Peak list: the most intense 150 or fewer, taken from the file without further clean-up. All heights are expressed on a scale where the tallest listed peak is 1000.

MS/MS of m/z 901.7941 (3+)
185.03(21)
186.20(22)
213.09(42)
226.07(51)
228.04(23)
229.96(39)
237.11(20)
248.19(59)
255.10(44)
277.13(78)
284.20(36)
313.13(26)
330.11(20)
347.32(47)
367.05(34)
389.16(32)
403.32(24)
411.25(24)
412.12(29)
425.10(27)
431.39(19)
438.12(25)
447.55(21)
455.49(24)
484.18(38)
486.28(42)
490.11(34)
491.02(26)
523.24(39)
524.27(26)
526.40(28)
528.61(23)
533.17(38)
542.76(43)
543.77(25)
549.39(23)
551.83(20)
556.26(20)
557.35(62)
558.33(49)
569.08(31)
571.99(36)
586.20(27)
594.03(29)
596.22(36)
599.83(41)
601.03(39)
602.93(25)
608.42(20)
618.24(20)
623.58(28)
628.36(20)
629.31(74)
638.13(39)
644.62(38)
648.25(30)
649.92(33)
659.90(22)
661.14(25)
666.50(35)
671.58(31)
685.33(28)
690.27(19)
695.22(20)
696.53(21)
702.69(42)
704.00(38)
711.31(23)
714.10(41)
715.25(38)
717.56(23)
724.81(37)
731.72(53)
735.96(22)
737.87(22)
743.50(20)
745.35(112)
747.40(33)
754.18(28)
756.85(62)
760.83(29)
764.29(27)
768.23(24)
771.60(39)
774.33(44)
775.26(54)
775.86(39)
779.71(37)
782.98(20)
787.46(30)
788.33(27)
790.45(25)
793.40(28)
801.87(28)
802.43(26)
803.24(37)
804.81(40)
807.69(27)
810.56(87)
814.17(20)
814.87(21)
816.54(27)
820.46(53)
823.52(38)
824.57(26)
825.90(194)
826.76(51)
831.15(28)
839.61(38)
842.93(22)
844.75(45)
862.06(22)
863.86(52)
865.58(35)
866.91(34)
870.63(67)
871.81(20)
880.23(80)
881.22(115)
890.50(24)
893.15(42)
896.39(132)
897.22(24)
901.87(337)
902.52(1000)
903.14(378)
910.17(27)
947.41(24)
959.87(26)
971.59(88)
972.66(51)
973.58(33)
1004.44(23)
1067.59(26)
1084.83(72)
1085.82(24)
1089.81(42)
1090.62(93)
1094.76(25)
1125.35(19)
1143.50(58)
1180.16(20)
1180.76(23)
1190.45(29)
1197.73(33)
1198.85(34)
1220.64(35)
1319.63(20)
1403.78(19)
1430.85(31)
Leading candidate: DNPKAM[Oxidation]DSAVNDMTLITGQKPIVTK, probable
Elemental formula: C114H195N31O40S2 | Calculated monoisotopic mass: 2702.3619 Da | Error: -0.5 ppm | Bonds covered: 11 of 24 | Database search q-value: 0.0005 | Source protein: Large ribosomal subunit protein uL5 (rplE, B8I7Z1) | Position in protein: 45-69 | Order not fixed by the main ion series: D1-N2, P3-K4, M6-M13, G18-K20, P21-I22, T24-K25
Peak identities:
mz,ion
213.09,b2-17
248.19,y2
347.32,y3
557.35,y5
649.92,y12^2
810.56,b15^2
825.90,y23^3
866.91,b16^2
870.63,y8
871.81,y8+i
971.59,y9
972.66,y9+i
1084.83,y10
1085.82,y10+i
1089.81,y20^2
1125.35,y21^2
1197.73,y11

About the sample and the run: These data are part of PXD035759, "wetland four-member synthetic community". Digestion protease: trypsin. For these measurements the instrument was LTQ Orbitrap Elite and fragmentation was done by HCD. Fragment masses are of low resolution, good to about 0.5 m/z.